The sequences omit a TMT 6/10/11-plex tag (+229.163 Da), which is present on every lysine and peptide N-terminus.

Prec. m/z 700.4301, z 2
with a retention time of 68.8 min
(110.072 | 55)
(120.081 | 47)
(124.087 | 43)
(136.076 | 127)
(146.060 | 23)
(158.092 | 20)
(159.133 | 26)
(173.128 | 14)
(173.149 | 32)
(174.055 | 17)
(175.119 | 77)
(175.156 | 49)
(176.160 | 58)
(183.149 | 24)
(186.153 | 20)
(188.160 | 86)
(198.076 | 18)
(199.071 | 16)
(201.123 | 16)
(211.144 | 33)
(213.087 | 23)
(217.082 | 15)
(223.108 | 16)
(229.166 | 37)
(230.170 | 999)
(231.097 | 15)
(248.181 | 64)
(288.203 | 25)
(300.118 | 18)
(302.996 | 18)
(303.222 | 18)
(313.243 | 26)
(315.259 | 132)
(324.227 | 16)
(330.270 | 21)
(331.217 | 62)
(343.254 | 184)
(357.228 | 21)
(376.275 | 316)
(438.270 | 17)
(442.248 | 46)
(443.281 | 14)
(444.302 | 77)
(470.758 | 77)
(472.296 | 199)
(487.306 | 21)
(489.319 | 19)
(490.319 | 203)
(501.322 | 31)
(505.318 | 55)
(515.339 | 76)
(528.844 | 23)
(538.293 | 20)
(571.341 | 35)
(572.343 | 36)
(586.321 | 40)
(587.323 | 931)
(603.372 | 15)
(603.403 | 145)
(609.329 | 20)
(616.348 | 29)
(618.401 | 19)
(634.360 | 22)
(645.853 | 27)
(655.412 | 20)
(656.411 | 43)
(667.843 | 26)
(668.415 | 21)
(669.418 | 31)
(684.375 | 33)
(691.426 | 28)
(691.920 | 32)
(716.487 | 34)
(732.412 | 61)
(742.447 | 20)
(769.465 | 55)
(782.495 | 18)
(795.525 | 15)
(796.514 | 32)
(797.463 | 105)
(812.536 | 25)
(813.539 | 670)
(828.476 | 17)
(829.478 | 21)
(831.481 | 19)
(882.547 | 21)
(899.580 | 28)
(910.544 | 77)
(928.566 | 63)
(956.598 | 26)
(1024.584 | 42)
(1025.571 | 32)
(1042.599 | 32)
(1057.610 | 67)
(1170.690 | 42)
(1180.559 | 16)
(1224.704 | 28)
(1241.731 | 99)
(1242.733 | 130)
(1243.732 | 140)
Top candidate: LEDPLLNK
Confidence: firm
Mods: only the fixed ones; Elemental formula: C58[13C]8H112N12[15N]2O18; Mass error: -2.3 ppm; Backbone bonds with an ion: 7 of 7; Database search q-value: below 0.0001; Protein: Complement C3 (C3, A0A9L0RG95); Residues whose order the peaks leave open: none
Interpreted peaks:
230.170: whole tag
587.323: b3
813.539: y5
376.275: y1
490.319: y2
472.296: b2
343.254: b1
603.403: y3
315.259: a1
797.463: b5
444.302: a2
910.544: b6
1057.610: y7
928.566: y6
769.465: a5
1024.584: b7
716.487: y4
211.144: int PL
684.375: b4
691.920: precursor-NH3^2
796.514: y5-NH3
691.426: precursor-H2O^2
183.149: int PL-CO
213.087: int DP
882.547: a6
438.270: int PLLN
324.227: int PLL

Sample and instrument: The sample was obtained from Equus caballus. Recorded for this sample: strain: Warmblood; material: gluteus medius muscle; mixed groups: myofibrillar myopathy and control horses in one TMT10 set; extract: RIPA buffer protein extract, tryptic peptides. Cleaved with trypsin. These spectra were measured on Q Exactive HF.